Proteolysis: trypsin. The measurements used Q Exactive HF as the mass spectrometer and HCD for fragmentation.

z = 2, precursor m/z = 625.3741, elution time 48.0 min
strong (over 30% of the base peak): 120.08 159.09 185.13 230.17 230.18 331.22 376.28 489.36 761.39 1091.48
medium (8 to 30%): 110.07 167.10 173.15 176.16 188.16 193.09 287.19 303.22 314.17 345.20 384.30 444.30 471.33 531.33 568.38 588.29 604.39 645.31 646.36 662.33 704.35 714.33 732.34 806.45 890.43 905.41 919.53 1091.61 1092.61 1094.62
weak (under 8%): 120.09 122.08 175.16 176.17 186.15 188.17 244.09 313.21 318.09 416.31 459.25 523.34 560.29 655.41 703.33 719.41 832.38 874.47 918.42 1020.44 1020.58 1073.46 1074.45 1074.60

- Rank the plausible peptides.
  (+229.16)-TLSDDIK(+229.16)
Certainty: 0.99

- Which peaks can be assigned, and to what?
  376.28	y(1)
489.36	y(2)
604.39	y(3)
719.41	y(4)
806.45	y(5)
919.53	y(6)
331.22	b(1)
444.30	b(2)
531.33	b(3)
646.36	b(4)
761.39	b(5)
874.47	b(6)
303.22	a(1)
416.31	a(2)
318.09	int. SDD
230.17	intact tag

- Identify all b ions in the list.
  b1, b2, b3, b4, b5 and b6.

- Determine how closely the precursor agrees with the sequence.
  With a calculated m/z of 625.3738, the error comes to +0.4 ppm.

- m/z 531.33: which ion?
  The ion b(3) accounts for m/z 531.33: the first 3 residues (TLS), charge 1+.